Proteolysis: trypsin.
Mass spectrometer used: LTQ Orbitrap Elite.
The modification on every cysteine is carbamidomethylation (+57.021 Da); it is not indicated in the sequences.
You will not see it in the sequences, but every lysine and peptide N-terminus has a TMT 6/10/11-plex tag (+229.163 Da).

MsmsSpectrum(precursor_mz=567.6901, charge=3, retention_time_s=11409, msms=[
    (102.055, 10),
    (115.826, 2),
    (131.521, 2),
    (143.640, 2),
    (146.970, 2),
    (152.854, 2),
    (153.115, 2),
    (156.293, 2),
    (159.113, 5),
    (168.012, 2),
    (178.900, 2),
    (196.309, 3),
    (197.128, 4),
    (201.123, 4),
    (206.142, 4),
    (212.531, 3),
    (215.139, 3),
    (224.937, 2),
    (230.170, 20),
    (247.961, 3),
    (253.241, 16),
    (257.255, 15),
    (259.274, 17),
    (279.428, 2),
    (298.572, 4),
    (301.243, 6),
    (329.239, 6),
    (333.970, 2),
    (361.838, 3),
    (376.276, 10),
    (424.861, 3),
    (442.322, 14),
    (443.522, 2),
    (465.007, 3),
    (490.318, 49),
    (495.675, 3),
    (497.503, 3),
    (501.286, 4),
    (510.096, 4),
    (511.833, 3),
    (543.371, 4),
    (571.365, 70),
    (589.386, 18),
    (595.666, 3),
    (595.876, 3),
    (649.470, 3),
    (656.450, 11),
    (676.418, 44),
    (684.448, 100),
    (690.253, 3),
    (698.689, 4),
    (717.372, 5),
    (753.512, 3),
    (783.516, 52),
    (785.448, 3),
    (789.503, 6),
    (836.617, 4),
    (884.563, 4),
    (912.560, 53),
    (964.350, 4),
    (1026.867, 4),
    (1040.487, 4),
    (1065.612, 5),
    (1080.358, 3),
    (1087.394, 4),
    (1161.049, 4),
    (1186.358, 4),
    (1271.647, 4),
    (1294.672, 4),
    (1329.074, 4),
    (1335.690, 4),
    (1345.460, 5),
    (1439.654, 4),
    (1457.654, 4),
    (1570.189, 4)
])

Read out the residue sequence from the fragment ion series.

Precursor m/z = 567.6901, charge = 3+, neutral mass = 1700.048 Da.

y series, reading in from the C-terminus, initial value water plus a proton (19.018):
y1 376.276: +357.258 = K(+229.16)
y2 490.318: +114.042 = N
y3 589.386: +99.068 = V
y4 676.418: +87.032 = S
y5 789.503: +113.085 = L/I
Delta mass, final y ion to intact peptide (MH+): 911.55 = unidentified residues

b ladder from the N-terminus, baseline proton = 1.007:
b1 329.239: +328.232 = V with the terminal +229.16
b2 442.322: +113.083 = L/I
b3 571.365: +129.043 = E
b4 684.448: +113.083 = L/I
b5 783.516: +99.068 = V
b6 912.560: +129.044 = E

The peptide VLELVEISVNK is the match, with a theoretical mass of 1700.049 Da. Caveat: nothing in these steps tells L from I.

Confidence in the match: 99%
Fragment matches: y1 = 376.276 | y2 = 490.318 | y3 = 589.386 | y4 = 676.418 | y5 = 789.503 | b1 = 329.239 | b2 = 442.322 | b3 = 571.365 | b4 = 684.448 | b5 = 783.516 | b6 = 912.560 | a1 = 301.243 | a3 = 543.371 | a4 = 656.450 | a6 = 884.563 | IS internal = 201.123 | immonium E = 102.055 | intact tag = 230.170